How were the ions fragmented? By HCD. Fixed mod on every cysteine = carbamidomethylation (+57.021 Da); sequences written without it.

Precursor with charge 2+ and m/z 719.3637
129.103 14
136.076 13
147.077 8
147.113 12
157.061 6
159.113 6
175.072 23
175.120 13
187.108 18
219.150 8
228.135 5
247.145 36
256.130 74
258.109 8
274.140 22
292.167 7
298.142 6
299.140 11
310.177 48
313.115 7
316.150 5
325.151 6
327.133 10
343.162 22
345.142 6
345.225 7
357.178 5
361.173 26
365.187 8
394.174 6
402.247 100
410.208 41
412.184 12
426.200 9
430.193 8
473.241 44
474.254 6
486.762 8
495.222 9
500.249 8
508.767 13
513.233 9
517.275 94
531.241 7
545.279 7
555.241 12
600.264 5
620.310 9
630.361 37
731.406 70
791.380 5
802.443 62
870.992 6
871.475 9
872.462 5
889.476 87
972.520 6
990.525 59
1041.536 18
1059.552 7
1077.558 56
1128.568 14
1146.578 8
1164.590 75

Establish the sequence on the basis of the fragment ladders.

The 2+ precursor at m/z 719.3637 corresponds to a neutral mass of 1436.713 Da.

In the y series, reading runs from the C-terminus and begins at water plus a proton (19.018):
y1 175.120: +156.102 = R
y3 345.225: +170.105 = possibly A + V, or G + L/I
y4 402.247: +57.022 = G
y5 517.275: +115.028 = maybe D
y6 630.361: +113.086 = L/I
y7 731.406: +101.045 = T
y8 802.443: +71.037 = A
y9 889.476: +87.033 = S
y10 990.525: +101.049 = T
y11 1077.558: +87.033 = S
y12 1164.590: +87.032 = S
MH+ - last y ion: 273.13 = possibly C(+57.02) + L/I, or S + W

We read the b series from the N-terminus, starting from a proton (1.007):
b2 175.072: +174.065 = maybe S + S
b3 274.140: +99.068 = V
b4 361.173: +87.033 = S

What the steps support is (174.065 Da)VSSTSATL(115.028 Da)G(170.105 Da)R; they leave the rest open. Read L as L or I.

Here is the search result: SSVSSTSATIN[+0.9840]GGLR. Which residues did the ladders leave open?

SS accounts for the 174.065 gap (calc. 174.064).
N[+0.9840] accounts for the 115.028 gap (calc. 115.027).
GL accounts for the 170.105 gap (calc. 170.106).
Peptide mass: 1436.711 Da (calculated).

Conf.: 0.99
Interpreted peaks:
147.077 a(2)
157.061 b(2)-H2O
159.113 int SV-CO
175.072 b(2)
175.120 y(1)
187.108 int SV
228.135 int GGL
256.130 b(3)-H2O
274.140 b(3)
343.162 b(4)-H2O
345.225 y(3)
361.173 b(4)
402.247 y(4)
430.193 b(5)-H2O
486.762 y(10)-H2O++
500.249 y(5)-NH3
517.275 y(5)
531.241 b(6)-H2O
630.361 y(6)
731.406 y(7)
802.443 y(8)
889.476 y(9)
972.520 y(10)-H2O
990.525 y(10)
1059.552 y(11)-H2O
1077.558 y(11)
1146.578 y(12)-H2O
1164.590 y(12)